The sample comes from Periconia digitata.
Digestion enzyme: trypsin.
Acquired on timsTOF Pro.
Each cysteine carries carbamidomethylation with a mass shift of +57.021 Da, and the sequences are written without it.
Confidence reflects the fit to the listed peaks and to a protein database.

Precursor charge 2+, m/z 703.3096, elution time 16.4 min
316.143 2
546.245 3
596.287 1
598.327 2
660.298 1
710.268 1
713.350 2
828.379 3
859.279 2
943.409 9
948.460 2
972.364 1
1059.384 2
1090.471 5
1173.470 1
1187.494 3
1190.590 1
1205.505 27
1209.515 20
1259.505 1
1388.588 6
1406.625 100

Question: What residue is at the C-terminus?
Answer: Lysine, K.

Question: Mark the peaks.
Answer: y_5 598.327, y_6 +D 713.350, y_7 +D 828.379, y_8 +D 943.409, y_9 +F 1090.471, y_10 +D 1205.505, b_3 +SID 316.143, b_9 1059.384, b_11 +IS 1259.505, y_10-H2O 1187.494

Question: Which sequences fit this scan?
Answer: SIDFDDDNHISK (99%)

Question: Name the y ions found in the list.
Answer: y5, y6, y7, y8, y9 and y10.

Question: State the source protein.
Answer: Mitochondrial thiamine pyrophosphate carrier 1 (PDIGIT_LOCUS1100, A0A9W4U3G0), residues 87 to 98.

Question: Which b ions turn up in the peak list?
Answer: b3, b9 and b11.